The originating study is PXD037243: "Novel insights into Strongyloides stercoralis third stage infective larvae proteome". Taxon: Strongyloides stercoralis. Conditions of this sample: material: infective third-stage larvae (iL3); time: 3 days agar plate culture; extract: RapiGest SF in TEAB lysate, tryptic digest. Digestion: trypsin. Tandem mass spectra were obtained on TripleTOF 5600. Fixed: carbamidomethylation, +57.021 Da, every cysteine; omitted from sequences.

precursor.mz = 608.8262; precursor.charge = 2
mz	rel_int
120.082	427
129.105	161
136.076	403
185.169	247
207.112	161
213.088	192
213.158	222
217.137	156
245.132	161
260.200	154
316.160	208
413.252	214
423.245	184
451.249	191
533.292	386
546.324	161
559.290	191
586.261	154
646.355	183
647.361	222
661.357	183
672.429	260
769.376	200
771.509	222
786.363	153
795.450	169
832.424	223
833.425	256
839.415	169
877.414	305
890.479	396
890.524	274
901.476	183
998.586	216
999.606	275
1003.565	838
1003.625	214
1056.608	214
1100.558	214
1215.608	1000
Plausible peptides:
- CGPMVLDALIK (confidence 80%)
Measured neutral mass: 1215.638 Da
Peak labels:
260.200	y2
672.429	y6
771.509	y7
999.606	y9
1056.608	y10
129.105	y1-18